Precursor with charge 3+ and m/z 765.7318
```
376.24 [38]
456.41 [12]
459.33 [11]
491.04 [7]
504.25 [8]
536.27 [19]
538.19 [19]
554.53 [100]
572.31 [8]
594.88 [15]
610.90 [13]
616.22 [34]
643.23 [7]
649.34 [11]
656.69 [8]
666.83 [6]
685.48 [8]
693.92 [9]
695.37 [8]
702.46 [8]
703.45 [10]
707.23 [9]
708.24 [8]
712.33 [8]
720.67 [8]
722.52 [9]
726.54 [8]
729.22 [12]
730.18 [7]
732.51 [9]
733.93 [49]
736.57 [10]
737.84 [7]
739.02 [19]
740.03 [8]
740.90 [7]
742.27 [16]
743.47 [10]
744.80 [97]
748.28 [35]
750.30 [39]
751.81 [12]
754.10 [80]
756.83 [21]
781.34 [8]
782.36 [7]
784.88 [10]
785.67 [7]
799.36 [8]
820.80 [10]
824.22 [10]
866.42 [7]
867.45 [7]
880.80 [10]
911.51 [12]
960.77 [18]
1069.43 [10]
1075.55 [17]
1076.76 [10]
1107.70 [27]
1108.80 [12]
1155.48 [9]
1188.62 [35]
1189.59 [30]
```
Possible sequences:
* (+229.16)-YK(+42.01)YGYEIPVDM(+15.99)LC(+57.02)K(+229.16) - very strong
Modified residues: a TMT 6/10/11-plex tag on the N-terminus, acetylation on K2, oxidation on M11, carbamidomethylation on C13 and a TMT 6/10/11-plex tag on K14
Theoretical neutral mass: 2294.1733 Da
Precursor mass error: +0.1 ppm
Taxon: Homo sapiens
Neutral mass: 2294.174 Da
Peaks accounted for: 376.24: y1 +K(+229.16) | 536.27: y2 +C(+57.02) | 649.34: y3 +L | 911.51: y5 +DM(+15.99) | 456.41: y5^2 | 1107.70: y7 +PV | 554.53: y7^2 | 610.90: y8^2 +I | 756.83: y10^2 +YE | 726.54: b3 +(+229.16)-YK(+42.01)Y | 1075.55: b6 +GYE | 538.19: b6^2 | 1188.62: b7 +I | 594.88: b7^2 | 750.30: b10^2 +PVD | 824.22: b11^2 +M(+15.99) | 880.80: b12^2 +L | 960.77: b13^2 +C(+57.02) | 1108.80: y7 13C | 1189.59: b7 13C

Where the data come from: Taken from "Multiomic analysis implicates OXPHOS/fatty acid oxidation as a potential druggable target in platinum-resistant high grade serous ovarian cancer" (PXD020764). The origin of the sample is Homo sapiens. Cell lysates digested, acetyl-lysine peptides enriched with an antibody, TMT-10plex labelled with a pooled bridge channel, analysed by LC-MS/MS on an Orbitrap Fusion. Conditions of this sample: material: cells; health: high grade serous ovarian cancer; extract: acetyl-lysine peptide enrichment (acetylome); multiplexed conditions: cell line pairs (platinum-sensitive and resistant), carboplatin 8 h, 24 h or vehicle, plus bridge channel. Proteolysis: trypsin. Setup: Orbitrap Fusion, CID. Fragments were measured at unit resolution, so match them within 0.5 m/z.